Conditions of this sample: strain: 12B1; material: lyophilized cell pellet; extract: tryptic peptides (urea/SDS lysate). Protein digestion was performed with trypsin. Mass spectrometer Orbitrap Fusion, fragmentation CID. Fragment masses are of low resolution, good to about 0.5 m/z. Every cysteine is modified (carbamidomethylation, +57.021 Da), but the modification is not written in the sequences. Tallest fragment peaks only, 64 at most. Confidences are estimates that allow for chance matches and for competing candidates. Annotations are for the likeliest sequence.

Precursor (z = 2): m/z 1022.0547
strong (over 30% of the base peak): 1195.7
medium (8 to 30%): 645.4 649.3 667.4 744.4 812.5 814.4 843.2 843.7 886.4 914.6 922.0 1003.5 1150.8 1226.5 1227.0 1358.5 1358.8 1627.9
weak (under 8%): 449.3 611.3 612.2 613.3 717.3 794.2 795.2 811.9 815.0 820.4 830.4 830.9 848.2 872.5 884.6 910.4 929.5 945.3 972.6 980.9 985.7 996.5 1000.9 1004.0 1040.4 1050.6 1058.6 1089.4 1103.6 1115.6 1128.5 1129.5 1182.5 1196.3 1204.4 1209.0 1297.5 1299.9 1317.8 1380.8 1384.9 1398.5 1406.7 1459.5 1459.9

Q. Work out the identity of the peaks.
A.
y6	645.4
y7 +V	744.4
y8 +V	843.7
y9 +A	914.6
y10 +A	985.7
y12 +PL	1195.7
y13 +Y	1358.8
y14 +T	1459.9
y16 +PA	1627.9
y16²⁺	814.4
y17²⁺ +G	843.2
y18²⁺ +S	886.4
y19²⁺ +A	922.0
b10	945.3
b11 +L	1058.6
b12 +A	1129.5
b14 +AV	1299.9
b8-H2O	667.4
b9-H2O	830.4
b11-H2O	1040.4
b15-H2O	1380.8
a9	820.4

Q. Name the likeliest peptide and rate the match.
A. SIASGPATYPLAAVVGQEAIK
Certainty: 0.99

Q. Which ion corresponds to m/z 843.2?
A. The ion observed at m/z 843.2 is y17²⁺. It represents the last 17 residues (GPATYPLAAVVGQEAIK), charge 2+.